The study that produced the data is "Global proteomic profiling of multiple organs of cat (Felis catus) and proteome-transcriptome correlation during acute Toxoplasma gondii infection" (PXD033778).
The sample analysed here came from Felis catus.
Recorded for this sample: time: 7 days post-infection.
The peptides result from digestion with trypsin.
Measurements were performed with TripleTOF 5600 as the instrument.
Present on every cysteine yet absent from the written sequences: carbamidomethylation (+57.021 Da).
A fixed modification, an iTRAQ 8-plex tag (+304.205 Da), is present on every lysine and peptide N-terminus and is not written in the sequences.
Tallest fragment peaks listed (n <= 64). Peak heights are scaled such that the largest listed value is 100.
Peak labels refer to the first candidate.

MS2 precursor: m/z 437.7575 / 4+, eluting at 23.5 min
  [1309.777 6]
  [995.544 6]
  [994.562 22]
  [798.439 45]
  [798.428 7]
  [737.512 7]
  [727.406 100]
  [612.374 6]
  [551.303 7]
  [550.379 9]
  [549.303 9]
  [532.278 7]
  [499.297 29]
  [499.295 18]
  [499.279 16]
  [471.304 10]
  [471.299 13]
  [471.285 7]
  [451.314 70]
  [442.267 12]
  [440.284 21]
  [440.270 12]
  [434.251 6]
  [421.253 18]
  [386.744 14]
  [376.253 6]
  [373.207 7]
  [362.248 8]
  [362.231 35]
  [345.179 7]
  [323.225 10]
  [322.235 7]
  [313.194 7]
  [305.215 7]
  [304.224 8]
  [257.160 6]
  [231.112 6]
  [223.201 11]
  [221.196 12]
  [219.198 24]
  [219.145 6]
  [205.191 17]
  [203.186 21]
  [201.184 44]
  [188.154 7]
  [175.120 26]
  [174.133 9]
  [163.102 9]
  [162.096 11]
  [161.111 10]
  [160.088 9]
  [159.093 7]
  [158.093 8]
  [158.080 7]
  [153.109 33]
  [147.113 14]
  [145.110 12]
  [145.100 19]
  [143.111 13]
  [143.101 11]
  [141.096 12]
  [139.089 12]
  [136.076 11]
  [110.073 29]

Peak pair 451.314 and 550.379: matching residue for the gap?
With a residue mass of 99.068, valine (V) matches the gap of 99.065.

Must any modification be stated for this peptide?
No, none to report.

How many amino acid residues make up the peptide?
The peptide is 11 residues long.

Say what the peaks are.
| m/z | ion |
|---|---|
| 110.073 | imm H |
| 362.231 | b1 |
| 451.314 | y1 |
| 471.299 | a2 |
| 499.295 | b2 |
| 550.379 | y2 |
| 612.374 | b3 |
| 727.406 | b4 |
| 798.439 | b5 |
| 994.562 | b7-H2O |

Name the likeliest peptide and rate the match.
1) GHLDALTADVK, firm, 99%

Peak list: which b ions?
b1, b2, b3, b4 and b5.